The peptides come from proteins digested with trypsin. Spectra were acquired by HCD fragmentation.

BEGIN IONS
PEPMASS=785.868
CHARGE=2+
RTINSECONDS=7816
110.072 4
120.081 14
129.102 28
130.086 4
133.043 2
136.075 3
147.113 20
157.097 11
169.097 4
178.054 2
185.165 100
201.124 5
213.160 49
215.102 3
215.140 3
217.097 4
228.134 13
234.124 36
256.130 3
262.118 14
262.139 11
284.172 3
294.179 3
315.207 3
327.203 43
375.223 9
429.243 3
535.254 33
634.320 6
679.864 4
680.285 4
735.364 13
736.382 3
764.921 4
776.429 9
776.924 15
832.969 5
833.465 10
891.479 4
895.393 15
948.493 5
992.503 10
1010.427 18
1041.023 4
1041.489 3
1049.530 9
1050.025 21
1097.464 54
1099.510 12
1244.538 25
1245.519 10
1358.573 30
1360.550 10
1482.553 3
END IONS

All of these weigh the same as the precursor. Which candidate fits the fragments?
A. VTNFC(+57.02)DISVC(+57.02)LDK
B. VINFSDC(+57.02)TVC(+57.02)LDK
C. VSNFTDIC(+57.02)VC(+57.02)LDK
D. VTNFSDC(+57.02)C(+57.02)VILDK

B. Count of matched b and y ions: 6 for A, 13 for B, 5 for C and 4 for D.

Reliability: 99%
Peak labels: 120.081 immonium F, 129.102 y1-H2O+, 130.086 y1-NH3+, 133.043 immonium C(cam), 147.113 y1+, 185.165 a2+, 201.124 int TV, 213.160 b2+, 228.134 int IN, 234.124 int NF-CO, 262.118 int NF, 262.139 y2+, 327.203 b3+, 375.223 y3+, 535.254 y4+, 634.320 y5+, 735.364 y6+, 895.393 y7+, 1010.427 y8+, 1097.464 y9+, 1244.538 y10+, 1358.573 y11+